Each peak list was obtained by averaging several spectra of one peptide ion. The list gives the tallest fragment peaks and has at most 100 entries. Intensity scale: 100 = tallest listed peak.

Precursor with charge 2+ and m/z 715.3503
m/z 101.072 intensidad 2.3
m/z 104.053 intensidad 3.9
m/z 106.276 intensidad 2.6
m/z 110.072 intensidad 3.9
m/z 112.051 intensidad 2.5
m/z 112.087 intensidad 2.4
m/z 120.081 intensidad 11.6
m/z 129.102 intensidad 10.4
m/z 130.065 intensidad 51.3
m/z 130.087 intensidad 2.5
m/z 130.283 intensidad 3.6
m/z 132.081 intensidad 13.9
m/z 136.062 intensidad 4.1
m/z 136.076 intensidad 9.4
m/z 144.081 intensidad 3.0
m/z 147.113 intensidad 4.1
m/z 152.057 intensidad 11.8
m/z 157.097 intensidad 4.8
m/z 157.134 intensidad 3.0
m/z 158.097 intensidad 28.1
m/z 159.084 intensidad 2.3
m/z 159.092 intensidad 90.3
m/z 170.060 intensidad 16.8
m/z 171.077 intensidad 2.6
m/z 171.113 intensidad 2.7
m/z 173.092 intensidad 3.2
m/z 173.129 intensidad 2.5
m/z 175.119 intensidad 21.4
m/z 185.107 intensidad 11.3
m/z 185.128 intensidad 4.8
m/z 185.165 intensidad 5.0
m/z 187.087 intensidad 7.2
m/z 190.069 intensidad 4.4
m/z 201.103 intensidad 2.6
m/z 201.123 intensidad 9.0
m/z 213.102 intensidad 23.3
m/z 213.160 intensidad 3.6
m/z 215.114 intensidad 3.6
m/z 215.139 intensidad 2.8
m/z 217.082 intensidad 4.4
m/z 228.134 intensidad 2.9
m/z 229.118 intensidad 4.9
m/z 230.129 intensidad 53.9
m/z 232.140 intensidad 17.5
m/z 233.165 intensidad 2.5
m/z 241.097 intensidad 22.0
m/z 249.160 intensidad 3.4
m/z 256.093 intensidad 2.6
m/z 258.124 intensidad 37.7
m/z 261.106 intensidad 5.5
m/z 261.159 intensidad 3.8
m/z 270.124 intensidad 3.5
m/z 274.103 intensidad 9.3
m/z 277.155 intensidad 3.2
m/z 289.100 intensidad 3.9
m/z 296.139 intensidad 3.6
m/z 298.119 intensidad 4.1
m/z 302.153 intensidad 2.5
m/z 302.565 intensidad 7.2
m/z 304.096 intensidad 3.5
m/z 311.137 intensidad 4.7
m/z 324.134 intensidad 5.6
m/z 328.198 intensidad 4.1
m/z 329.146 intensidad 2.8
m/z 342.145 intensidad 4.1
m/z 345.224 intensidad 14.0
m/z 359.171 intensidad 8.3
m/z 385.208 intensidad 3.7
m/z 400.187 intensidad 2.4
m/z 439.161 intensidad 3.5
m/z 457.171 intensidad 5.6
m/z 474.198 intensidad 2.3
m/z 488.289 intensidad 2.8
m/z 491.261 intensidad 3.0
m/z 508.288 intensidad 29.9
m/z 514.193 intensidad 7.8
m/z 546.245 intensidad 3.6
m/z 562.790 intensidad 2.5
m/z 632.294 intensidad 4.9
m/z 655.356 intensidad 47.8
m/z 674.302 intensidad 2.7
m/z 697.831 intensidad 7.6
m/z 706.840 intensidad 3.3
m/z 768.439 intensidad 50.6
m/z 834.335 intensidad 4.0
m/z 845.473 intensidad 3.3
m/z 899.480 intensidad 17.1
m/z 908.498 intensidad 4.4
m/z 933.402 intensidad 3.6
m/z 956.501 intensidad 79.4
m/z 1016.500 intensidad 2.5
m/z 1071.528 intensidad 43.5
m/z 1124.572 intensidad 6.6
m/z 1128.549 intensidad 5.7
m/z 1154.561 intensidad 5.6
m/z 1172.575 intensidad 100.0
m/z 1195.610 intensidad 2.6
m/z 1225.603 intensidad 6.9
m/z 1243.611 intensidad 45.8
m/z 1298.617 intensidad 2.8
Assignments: Imm-M 104.05, Imm-R-NH3 112.09, Imm-F 120.08, Imm-Y 136.08, Imm-W 159.09, internal LG 171.11, internal AT 173.09, y1 175.12, y2-NH3 215.11, internal TD 217.08, a2 230.13, y2 232.14, internal LF-CO 233.17, internal YL-CO 249.16, internal TDG-H2O 256.09, b2 258.12, internal LF 261.16, internal TDG 274.10, internal YL 277.16, internal GML 302.15, internal DGM 304.10, internal FY 311.14, y3-NH3 328.20, y3 345.22, b3 359.17, b4 474.20, y4-NH3 491.26, y4 508.29, y5 655.36, prec-NH3^2+ 706.84, y6 768.44, y7 899.48, y8 956.50, y9 1071.53, y10-H2O 1154.56, y10 1172.58, y11-H2O 1225.60, y11 1243.61
Peptide call: WATDGMLFYLGR
Estimated confidence: firm
Modifications: none
Formula: C67H96N16O17S
Calculated monoisotopic mass: 1428.6860 Da
Matched intensity: 65%
Backbone bonds with an ion: 11 of 11

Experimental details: Species of origin: Escherichia coli. Fragmentation | HCD.